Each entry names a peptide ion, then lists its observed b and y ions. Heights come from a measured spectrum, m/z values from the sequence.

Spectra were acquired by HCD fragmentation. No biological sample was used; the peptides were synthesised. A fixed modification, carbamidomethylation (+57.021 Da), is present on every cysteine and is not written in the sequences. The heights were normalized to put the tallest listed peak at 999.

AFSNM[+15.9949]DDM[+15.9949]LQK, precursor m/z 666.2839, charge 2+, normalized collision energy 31
147.113: 999 y1 / 219.113: 909 b2 / 275.171: 340 y2
306.145: 220 b3 / 388.255: 250 y3 / 456.694: 180 y7^2+
513.715: 390 y8^2+ / 535.291: 230 y4 / 557.231: 460 y9^2+
630.765: 300 y10^2+ / 650.318: 360 y5 / 765.345: 799 y6
912.380: 360 y7 / 1026.423: 360 y8 / 1113.455: 929 y9

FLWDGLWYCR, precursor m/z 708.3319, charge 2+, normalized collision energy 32
175.119: 90 y1 / 261.160: 210 b2 / 335.150: 100 y2
447.239: 20 b3 / 498.213: 320 y3 / 562.266: 20 b4
578.256: 20 y8^2+ / 619.287: 20 b5 / 684.292: 500 y4
797.376: 130 y5 / 854.398: 879 y6 / 969.425: 759 y7
1155.504: 999 y8 / 1268.588: 80 y9

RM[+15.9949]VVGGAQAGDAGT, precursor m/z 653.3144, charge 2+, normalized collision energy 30
120.066: 150 y1 / 177.087: 130 y2 / 248.124: 50 y3
344.184: 470 b7^2+ / 403.212: 120 b3 / 408.213: 839 b8^2+
420.173: 80 y5 / 443.732: 679 b9^2+ / 472.243: 200 b10^2+
491.210: 140 y6 / 502.281: 709 b4 / 529.756: 609 b11^2+
559.302: 120 b5 / 565.275: 200 b12^2+ / 593.785: 90 b13^2+
616.324: 340 b6 / 619.268: 60 y7 / 687.361: 709 b7
815.419: 999 b8 / 886.456: 460 b9 / 943.478: 190 b10
1058.505: 549 b11 / 1129.542: 280 b12

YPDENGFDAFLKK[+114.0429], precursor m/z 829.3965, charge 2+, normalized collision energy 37
261.123: 130 b2 / 261.156: 90 y1 / 376.150: 180 b3
389.251: 999 y2 / 502.335: 290 y3 / 505.193: 110 b4
649.403: 190 y4 / 720.440: 170 y5 / 835.467: 150 y6
938.353: 110 b8 / 982.536: 90 y7 / 1009.390: 90 b9
1039.557: 180 y8 / 1153.600: 110 y9 / 1282.643: 50 y10
1397.637: 90 b12

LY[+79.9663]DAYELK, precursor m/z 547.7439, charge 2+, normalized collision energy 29
147.113: 689 y1 / 260.197: 599 y2 / 357.121: 370 b2
389.239: 100 y3 / 472.148: 400 b3 / 543.185: 300 b4
552.303: 190 y4 / 623.340: 240 y5 / 706.248: 70 b5
738.367: 999 y6 / 835.291: 180 b6 / 981.396: 989 y7

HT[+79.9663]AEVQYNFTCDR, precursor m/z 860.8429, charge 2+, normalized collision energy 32
175.119: 490 y1 / 319.080: 509 b2 / 450.177: 170 y3
519.160: 390 b4 / 551.224: 210 y4 / 618.228: 280 b5
698.293: 140 y5 / 746.287: 170 b6 / 975.399: 749 y7
1103.458: 999 y8 / 1202.526: 839 y9 / 1331.568: 500 y10
1402.606: 929 y11

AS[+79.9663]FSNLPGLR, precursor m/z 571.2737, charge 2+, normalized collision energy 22
175.119: 90 y1 / 239.043: 50 b2 / 288.203: 230 y2
345.224: 50 y3 / 378.722: 20 y7^2+ / 442.277: 999 y4
452.256: 40 y8^2+ / 473.143: 10 b4 / 555.361: 160 y5
587.186: 10 b5 / 669.404: 160 y6 / 700.270: 60 b6
756.436: 250 y7 / 903.505: 80 y8

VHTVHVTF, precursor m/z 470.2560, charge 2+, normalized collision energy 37
166.086: 849 y1 / 237.135: 769 b2 / 267.134: 420 y2
287.658: 380 b5^2+ / 338.182: 999 b3 / 437.251: 360 b4
574.310: 410 b5

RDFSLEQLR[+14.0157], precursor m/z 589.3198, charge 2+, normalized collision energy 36
189.135: 999 y1 / 272.135: 380 b2 / 302.219: 40 y2
374.685: 90 b6^2+ / 419.204: 20 b3 / 430.277: 290 y3
506.236: 170 b4 / 559.320: 150 y4 / 619.320: 370 b5
672.404: 130 y5 / 748.362: 769 b6 / 759.436: 380 y6
876.421: 709 b7 / 906.504: 689 y7 / 989.505: 290 b8
1021.531: 490 y8

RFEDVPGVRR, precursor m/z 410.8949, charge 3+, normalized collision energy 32
175.119: 360 y1 / 292.685: 480 y5^2+ / 304.177: 30 b2
331.220: 20 y2 / 342.219: 699 y6^2+ / 399.733: 20 y7^2+
433.219: 130 b3 / 464.254: 40 y8^2+ / 487.310: 70 y4
528.783: 40 b9^2+ / 537.788: 180 y9^2+ / 548.246: 999 b4
584.363: 160 y5 / 647.315: 120 b5 / 801.389: 10 b7